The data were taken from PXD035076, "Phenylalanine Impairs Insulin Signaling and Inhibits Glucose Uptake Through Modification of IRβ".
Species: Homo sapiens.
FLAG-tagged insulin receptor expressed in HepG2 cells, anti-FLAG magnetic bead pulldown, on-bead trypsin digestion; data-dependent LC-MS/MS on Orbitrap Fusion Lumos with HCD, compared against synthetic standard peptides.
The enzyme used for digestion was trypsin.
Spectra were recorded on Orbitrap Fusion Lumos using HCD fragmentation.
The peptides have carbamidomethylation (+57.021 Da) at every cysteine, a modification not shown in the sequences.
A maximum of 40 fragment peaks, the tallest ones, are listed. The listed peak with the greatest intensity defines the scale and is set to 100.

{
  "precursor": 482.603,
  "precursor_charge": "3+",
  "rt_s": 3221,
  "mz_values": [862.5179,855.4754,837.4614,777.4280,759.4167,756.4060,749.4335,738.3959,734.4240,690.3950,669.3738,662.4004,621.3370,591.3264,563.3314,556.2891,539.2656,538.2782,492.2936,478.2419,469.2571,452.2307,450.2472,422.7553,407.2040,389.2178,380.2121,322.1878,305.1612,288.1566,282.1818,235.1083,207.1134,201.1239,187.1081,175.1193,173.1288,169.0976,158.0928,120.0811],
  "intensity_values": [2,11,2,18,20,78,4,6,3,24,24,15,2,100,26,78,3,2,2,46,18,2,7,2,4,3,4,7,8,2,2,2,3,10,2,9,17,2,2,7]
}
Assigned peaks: 175.1193 -> y1, 322.1878 -> y2, 469.2571 -> y3, 556.2891 -> y4, 669.3738 -> y5, 756.4060 -> y6, 855.4754 -> y7, 407.2040 -> b3, 478.2419 -> b4, 591.3264 -> b5, 690.3950 -> b6, 777.4280 -> b7, 389.2178 -> b7++, 158.0928 -> y1-NH3, 305.1612 -> y2-NH3, 452.2307 -> y3-NH3, 538.2782 -> y4-H2O, 539.2656 -> y4-NH3, 738.3959 -> y6-H2O, 837.4614 -> y7-H2O, 759.4167 -> b7-H2O, 380.2121 -> b7-H2O++, 450.2472 -> a4, 563.3314 -> a5, 662.4004 -> a6, 749.4335 -> a7, 169.0976 -> int(VS-H2O), 173.1288 -> int(SL-CO), 187.1081 -> int(VS), 201.1239 -> int(SL), 207.1134 -> int(YA-CO), 235.1083 -> int(YA), 288.1566 -> int(SLS), 120.0811 -> F immonium
Putative IDs:
1. RSYALVSLSFFR (prob. 99%)
Mods: none | Chemical formula: C68H104N18O17 | Calculated monoisotopic mass: 1444.7827 Da | Cleavages seen: 9 of 11 | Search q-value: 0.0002 | Protein's organism: Homo sapiens | Observed mass: 1444.787 Da